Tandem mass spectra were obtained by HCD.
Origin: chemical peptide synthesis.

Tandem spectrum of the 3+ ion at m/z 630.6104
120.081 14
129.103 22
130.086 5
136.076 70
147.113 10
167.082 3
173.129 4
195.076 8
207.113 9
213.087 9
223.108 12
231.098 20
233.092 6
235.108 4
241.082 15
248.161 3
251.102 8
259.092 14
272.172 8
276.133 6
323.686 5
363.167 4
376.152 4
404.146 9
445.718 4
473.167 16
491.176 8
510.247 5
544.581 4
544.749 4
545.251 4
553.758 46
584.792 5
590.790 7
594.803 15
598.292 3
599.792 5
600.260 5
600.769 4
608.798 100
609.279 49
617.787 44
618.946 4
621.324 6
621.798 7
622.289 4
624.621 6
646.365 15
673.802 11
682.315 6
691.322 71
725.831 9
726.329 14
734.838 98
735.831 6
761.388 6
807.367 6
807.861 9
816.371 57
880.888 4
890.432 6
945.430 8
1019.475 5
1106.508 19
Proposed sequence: EEYSFQSEEDQRNTK
Confidence: confident, 99%
Formula: C78H116N22O33; Theoretical neutral mass: 1888.8075 Da; Error: +1.0 ppm; Intensity explained: 75%; Precursor neutral mass: 1888.809 Da
Fragment ions:
- 120.081: Imm-F
- 129.103: y1-H2O
- 130.086: y1-NH3
- 136.076: Imm-Y
- 147.113: y1
- 207.113: int. SF-CO
- 223.108: int. YS-CO
- 231.098: a2
- 233.092: int. YS-H2O
- 235.108: int. SF
- 241.082: b2-H2O
- 248.161: y2
- 251.102: int. YS
- 259.092: b2
- 276.133: int. FQ
- 323.686: y5++
- 363.167: int. SFQ
- 404.146: b3-H2O
- 445.718: y7++
- 491.176: b4-H2O
- 510.247: y8++
- 544.581: y13+++
- 544.749: y9-H2O++
- 545.251: y9-H2O++ isotope
- 553.758: y9++
- 609.279: y10-NH3++
- 617.787: y10++
- 646.365: y5
- 682.315: y11-H2O++
- 691.322: y11++
- 725.831: y12-H2O++
- 726.329: y12-NH3++
- 734.838: y12++
- 761.388: y6
- 807.367: y13-H2O++
- 807.861: y13-NH3++
- 816.371: y13++
- 880.888: y14++
- 890.432: y7
- 1019.475: y8
- 1106.508: y9